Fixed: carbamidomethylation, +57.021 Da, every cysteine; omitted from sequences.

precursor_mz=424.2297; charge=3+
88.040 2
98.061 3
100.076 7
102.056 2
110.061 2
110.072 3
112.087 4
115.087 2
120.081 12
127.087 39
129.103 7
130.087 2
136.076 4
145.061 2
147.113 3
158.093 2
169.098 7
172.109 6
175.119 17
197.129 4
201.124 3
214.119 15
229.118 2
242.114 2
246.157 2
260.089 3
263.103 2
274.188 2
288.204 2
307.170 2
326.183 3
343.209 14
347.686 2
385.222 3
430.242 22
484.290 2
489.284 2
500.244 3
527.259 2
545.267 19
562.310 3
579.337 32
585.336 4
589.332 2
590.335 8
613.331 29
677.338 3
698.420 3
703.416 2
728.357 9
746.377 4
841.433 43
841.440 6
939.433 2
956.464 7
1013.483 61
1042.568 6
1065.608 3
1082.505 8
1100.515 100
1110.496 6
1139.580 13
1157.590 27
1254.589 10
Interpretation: IDRVEIDSPAR, 99%
PTMs: none | Explained intensity: 31% | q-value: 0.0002 | Residues the ladder does not order: none
Matched peaks: imm D (88.040) | imm E (102.056) | imm R-NH3 (112.087) | y1-NH3+ (158.093) | y3++ (172.109) | y1+ (175.119) | a2+ (201.124) | b2+ (229.118) | y2+ (246.157) | b5++ (307.170) | y3-NH3+ (326.183) | y3+ (343.209) | b3+ (385.222) | y4+ (430.242) | b4+ (484.290) | DRVE internal (500.244) | y5-H2O+ (527.259) | y5+ (545.267) | a5+ (585.336) | b5+ (613.331) | b7+ (841.440) | y9+ (1042.568) | y10-H2O+ (1139.580) | y10+ (1157.590)

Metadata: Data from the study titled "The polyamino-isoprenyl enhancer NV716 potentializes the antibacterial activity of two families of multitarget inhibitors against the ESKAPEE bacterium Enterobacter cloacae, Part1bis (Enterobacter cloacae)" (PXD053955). Sample organism: Enterobacter cloacae. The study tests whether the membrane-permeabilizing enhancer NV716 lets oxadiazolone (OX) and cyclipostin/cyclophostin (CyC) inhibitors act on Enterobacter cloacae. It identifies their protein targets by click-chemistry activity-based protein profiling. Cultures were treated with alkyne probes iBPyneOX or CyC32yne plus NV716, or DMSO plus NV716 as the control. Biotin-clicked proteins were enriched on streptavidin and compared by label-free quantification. Experimental condition: strain: ATCC 23355; material: cell lysate; extract: streptavidin enrichment of click-labelled proteins. Proteins were subjected to digestion with trypsin. Note that the instrument was Q Exactive Plus. Note that fragments of known charge are reported as if singly charged.